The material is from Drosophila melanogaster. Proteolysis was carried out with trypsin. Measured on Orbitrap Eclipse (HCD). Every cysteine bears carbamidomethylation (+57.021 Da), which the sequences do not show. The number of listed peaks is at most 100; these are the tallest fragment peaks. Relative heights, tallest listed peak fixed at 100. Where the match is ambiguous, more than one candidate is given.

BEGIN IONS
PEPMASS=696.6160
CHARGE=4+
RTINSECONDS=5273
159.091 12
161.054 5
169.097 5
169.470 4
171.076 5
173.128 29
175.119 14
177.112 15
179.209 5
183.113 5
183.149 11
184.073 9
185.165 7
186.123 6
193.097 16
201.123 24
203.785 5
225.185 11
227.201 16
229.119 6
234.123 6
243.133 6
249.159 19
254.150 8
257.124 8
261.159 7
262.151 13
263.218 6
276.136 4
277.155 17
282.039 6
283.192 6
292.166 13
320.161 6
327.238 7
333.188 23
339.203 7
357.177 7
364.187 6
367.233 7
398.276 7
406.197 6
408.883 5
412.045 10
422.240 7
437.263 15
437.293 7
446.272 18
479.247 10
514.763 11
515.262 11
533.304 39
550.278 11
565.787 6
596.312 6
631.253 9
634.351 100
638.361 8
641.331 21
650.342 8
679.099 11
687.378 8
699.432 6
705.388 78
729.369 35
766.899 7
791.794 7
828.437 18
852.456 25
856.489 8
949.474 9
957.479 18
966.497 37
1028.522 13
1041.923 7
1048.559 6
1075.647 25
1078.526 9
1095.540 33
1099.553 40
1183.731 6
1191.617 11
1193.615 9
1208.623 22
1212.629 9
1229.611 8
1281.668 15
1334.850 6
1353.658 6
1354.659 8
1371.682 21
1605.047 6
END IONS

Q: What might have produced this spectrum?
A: KVVAGGGCVEAALSIYLENFATSLASR
P(correct): 99%
Not ruled out: none

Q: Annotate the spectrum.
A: 173.128 = internal-LS-CO | 175.119 = y1+ | 183.113 = internal-LS-H2O | 201.123 = internal-LS | 229.119 = internal-VE | 243.133 = internal-LE | 249.159 = internal-IY-CO | 262.151 = y2+ | 277.155 = internal-IY | 320.161 = internal-FAT | 327.238 = b3+ | 333.188 = y3+ | 357.177 = internal-LEN | 364.187 = internal-SIY | 398.276 = b4+ | 406.197 = internal-YLE | 446.272 = y4+ | 479.247 = b10++ | 514.763 = b11++ | 515.262 = b11++ isotope | 533.304 = y5+ | 550.278 = b12++ | 634.351 = y6+ | 641.331 = b14-H2O++ | 650.342 = b14++ | 687.378 = y7-H2O+ | 705.388 = y7+ | 729.369 = b8+ | 828.437 = b9+ | 852.456 = y8+ | 949.474 = y9-NH3+ | 957.479 = b10+ | 966.497 = y9+ | 1028.522 = b11+ | 1095.540 = y10+ | 1099.553 = b12+ | 1208.623 = y11+ | 1212.629 = b13+ | 1281.668 = b14-H2O+ | 1354.659 = y12-NH3+ | 1371.682 = y12+

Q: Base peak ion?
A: The ion y6+ accounts for m/z 634.351: the last 6 residues (TSLASR), charge 1+.

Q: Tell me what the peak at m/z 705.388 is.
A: The ion at m/z 705.388 is y7+, corresponding to the last 7 residues (ATSLASR), charge 1+.